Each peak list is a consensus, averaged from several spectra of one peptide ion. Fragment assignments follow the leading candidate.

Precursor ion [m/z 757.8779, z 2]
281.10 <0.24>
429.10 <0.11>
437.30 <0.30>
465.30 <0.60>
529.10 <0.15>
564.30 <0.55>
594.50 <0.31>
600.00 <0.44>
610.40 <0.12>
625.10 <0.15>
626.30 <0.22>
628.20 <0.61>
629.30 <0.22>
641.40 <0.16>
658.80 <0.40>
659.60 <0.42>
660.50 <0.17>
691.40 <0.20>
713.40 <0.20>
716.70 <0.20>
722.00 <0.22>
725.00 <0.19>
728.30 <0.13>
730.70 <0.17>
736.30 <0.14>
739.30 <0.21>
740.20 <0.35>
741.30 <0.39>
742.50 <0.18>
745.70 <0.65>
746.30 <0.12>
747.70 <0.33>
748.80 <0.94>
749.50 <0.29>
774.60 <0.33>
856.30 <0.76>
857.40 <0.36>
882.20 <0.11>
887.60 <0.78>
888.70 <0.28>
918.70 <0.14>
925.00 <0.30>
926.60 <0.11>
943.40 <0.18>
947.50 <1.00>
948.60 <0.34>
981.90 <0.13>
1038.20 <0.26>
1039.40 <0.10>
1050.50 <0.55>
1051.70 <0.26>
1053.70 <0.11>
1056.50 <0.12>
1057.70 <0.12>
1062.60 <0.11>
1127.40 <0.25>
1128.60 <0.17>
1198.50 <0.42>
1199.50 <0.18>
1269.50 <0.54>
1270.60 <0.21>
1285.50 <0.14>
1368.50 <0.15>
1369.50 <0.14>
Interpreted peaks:
y(7): 659.60
y(8): 774.60
y(9): 887.60
y(10): 1050.50
y(11)^2: 594.50
b(4): 465.30
b(5): 628.20
b(6): 741.30
b(7): 856.30
b(8): 943.40
b(9): 1056.50
b(10): 1127.40
b(10)^2: 564.30
b(11): 1198.50
b(12): 1269.50
b(13): 1368.50
y(7)-H2O: 641.40
a(6): 713.40
prec-H2O^2: 748.80
b(5) isotope: 629.30
y(7) isotope: 660.50
b(7) isotope: 857.40
y(9) isotope: 888.70
y(10) isotope: 1051.70
b(10) isotope: 1128.60
b(11) isotope: 1199.50
b(12) isotope: 1270.60
b(13) isotope: 1369.50
Match: Q(-17.03)TDHYLDSLAAAVK
Posterior probability: 99%
Mods: cyclisation to pyroglutamate on Q1
Chemical formula: C67H103N17O23
Theoretical neutral mass: 1513.7413 Da
Intensity explained: 55%
Cleavages seen: 11 of 13
Protein: Chromatin structure-remodeling complex subunit snf21 (snf21, Q9UTN6)
Protein positions: 352-365
Protein's organism: Schizosaccharomyces pombe

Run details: Sampled organism(s): Schizosaccharomyces pombe. The method of fragmentation was CID. The fragment scans are low resolution (about ±0.5 m/z).